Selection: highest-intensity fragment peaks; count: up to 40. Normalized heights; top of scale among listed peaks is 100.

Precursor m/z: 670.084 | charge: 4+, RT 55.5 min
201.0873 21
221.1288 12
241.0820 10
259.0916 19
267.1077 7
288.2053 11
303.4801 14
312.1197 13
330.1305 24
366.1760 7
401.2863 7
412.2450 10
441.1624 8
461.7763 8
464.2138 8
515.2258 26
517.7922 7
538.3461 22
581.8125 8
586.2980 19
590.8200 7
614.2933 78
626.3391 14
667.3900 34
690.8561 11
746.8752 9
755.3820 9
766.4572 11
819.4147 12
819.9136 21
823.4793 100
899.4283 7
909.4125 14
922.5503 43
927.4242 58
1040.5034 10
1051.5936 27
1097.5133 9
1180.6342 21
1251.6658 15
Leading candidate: TFEHVPSEIGAEEAEEVGVEHLLR
Assignment confidence: 0.99
PTMs: none
Elemental formula: C117H181N31O41
Theoretical neutral mass: 2676.3031 Da
Backbone bonds with an ion: 17 of 23
Species: Drosophila melanogaster
Neutral mass: 2676.307 Da
Annotation: 823.4793 = y7, 614.2933 = b5, 927.4242 = b8, 922.5503 = y8, 667.3900 = y5, 1051.5936 = y9, 515.2258 = b4, 330.1305 = int AEE, 538.3461 = y4, 819.9136 = y15^2+ M+1, 1180.6342 = y10, 201.0873 = int AE, 259.0916 = int EE, 586.2980 = a5, 1251.6658 = y11, 626.3391 = y11^2+, 909.4125 = b8-H2O, 312.1197 = int AEE-H2O, 819.4147 = y15^2+, 221.1288 = a2, 766.4572 = y6, 288.2053 = y2, 690.8561 = y12^2+, 1040.5034 = b9, 241.0820 = int EE-H2O, 412.2450 = y7^2+, 1097.5133 = b10, 746.8752 = y13-NH3^2+, 755.3820 = y13^2+, 461.7763 = y8^2+, 581.8125 = y10-H2O^2+, 464.2138 = b8^2+, 366.1760 = int EHV, 267.1077 = int EH, 401.2863 = y3, 517.7922 = y9-NH3^2+, 899.4283 = a8, 590.8200 = y10^2+

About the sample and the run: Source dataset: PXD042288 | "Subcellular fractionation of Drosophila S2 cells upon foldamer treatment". Species of origin: Drosophila melanogaster. Recorded for this sample: material: cultured cells; medium: Schneider's Drosophila medium; time: 48 h. The protease here was trypsin. Instrument = Q Exactive HF; fragmentation = HCD.